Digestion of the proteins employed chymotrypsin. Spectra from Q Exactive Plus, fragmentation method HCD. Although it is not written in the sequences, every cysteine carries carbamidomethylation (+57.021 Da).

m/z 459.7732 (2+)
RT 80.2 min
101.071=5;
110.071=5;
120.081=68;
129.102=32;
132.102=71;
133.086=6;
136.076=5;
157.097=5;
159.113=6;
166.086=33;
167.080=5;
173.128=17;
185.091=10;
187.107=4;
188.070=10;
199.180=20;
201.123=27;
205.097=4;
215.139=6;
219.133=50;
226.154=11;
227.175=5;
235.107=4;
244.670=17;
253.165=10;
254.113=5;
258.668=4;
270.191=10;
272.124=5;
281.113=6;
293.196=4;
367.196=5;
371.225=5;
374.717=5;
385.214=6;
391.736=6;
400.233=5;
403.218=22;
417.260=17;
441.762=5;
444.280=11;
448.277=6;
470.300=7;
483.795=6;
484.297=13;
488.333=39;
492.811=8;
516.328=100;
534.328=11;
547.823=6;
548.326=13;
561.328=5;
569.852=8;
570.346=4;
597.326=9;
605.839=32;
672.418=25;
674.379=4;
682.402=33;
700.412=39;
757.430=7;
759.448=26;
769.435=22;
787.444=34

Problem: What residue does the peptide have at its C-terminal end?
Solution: The residue is leucine or isoleucine (L/I).

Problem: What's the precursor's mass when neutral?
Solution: Taking the proton mass 1.00728 off the m/z and then multiplying by 2 gives 917.532 Da.

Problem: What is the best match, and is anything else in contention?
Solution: IRFVPSSL 0.99

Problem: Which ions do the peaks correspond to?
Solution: 132.102 (y1) | 219.133 (y2) | 403.218 (y4) | 270.191 (b2) | 417.260 (b3) | 516.328 (b4) | 258.668 (b4(2+)) | 700.412 (b6) | 787.444 (b7) | 201.123 (y2-18) | 253.165 (b2-17) | 400.233 (b3-17) | 682.402 (b6-18) | 769.435 (b7-18) | 488.333 (a4) | 672.418 (a6) | 759.448 (a7) | 157.097 (internal-PS-28) | 167.080 (internal-PS-18) | 185.091 (internal-PS) | 254.113 (internal-PSS-18) | 272.124 (internal-PSS) | 120.081 (Imm-F)

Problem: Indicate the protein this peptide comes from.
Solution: Carnitine O-palmitoyltransferase 2, mitochondrial (CPT2, P23786), residues 192 to 199.

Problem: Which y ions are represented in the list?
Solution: y1, y2 and y4.

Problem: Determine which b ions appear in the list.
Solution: b2, b3, b4, b6 and b7.